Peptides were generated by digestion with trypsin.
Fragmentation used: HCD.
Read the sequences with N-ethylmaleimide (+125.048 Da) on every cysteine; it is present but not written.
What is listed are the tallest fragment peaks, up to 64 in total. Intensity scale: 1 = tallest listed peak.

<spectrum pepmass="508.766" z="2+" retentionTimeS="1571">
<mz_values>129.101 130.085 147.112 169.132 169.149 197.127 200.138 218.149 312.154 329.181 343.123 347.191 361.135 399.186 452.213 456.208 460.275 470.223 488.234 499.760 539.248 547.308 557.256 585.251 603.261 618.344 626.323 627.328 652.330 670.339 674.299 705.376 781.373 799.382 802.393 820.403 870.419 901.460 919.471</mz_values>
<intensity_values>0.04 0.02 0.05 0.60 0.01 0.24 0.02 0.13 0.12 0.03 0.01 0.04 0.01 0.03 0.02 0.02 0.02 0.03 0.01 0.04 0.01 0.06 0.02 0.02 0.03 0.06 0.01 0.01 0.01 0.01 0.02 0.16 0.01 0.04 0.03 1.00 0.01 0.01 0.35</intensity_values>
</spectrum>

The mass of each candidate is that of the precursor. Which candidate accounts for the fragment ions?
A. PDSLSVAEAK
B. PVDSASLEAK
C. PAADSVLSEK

Answer B: PVDSASLEAK.

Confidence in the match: 0.99
Assignments:
mz,ion
129.101,y1-H2O
130.085,y1-NH3
147.112,y1
169.132,a2
197.127,b2
200.138,y2-H2O
218.149,y2
312.154,b3
329.181,y3-H2O
347.191,y3
361.135,internal-DSAS
399.186,b4
452.213,b5-H2O
460.275,y4
470.223,b5
499.760,parent-H2O²⁺
539.248,b6-H2O
547.308,y5
557.256,b6
618.344,y6
652.330,b7-H2O
670.339,b7
705.376,y7
781.373,b8-H2O
799.382,b8
802.393,y8-H2O
820.403,y8
870.419,b9
901.460,y9-H2O
919.471,y9